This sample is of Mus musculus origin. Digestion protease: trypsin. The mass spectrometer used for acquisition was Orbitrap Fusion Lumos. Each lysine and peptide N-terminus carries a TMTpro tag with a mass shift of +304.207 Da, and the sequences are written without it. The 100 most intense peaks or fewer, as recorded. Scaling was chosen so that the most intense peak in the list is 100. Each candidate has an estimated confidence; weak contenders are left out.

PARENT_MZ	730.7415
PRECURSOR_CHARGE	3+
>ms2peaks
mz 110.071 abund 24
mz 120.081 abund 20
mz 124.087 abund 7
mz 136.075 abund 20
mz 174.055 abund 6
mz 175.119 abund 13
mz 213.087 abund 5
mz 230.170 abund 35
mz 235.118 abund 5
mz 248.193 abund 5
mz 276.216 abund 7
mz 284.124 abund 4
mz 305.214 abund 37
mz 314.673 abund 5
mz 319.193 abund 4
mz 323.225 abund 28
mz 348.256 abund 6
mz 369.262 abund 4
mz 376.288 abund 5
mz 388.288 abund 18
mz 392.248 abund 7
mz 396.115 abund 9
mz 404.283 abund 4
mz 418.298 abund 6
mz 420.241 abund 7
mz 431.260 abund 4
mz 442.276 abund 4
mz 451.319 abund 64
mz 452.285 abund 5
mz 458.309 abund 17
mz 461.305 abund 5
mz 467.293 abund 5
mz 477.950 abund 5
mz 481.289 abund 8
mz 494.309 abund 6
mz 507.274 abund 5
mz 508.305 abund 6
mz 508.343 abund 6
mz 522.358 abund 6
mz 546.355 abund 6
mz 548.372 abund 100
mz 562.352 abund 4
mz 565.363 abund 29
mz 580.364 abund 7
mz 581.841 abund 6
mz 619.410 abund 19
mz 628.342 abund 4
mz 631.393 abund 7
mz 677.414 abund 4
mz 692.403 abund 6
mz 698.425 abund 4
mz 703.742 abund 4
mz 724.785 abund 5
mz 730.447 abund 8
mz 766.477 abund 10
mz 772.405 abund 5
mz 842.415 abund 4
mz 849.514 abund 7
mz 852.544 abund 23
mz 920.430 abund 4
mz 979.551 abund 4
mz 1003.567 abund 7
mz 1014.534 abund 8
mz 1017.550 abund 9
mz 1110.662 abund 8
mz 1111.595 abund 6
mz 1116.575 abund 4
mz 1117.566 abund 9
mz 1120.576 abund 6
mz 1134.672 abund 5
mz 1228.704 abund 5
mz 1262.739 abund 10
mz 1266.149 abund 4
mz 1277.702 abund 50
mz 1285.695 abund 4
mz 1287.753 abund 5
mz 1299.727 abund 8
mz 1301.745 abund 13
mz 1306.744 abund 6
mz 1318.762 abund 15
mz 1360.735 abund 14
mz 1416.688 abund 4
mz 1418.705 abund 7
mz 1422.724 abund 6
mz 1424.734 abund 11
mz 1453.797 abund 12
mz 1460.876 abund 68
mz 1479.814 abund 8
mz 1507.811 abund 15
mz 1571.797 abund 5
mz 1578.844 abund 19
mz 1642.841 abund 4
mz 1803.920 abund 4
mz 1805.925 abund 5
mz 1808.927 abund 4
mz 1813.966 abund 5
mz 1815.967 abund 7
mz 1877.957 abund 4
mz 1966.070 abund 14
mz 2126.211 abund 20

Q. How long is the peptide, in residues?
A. 10 residues long.

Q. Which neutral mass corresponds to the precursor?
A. 2189.203 Da, found by subtracting 1.00728 from the m/z and multiplying the difference by 3.

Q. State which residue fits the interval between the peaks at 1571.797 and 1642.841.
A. For a gap of 71.044, the match is alanine (A), with residue mass 71.037.

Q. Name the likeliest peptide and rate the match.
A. KDYFDM[Oxidation]FAPK
Estimated confidence: 0.99

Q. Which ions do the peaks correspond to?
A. 548.372 [y2+] | 451.319 [y1+] | 1277.702 [b5+] | 305.214 [whole tag] | 852.544 [b2+] | 136.075 [Y immonium] | 120.081 [F immonium] | 1578.844 [b8-CH4SO+] | 619.410 [y3+] | 1507.811 [b7-CH4SO+] | 1360.735 [b6-CH4SO+] | 1424.734 [b6+] | 766.477 [y4+] | 849.514 [y5-CH4SO+] | 508.305 [b3++] | 581.841 [b4++] | 1571.797 [b7+] | 1642.841 [b8+] | 369.262 [b1++]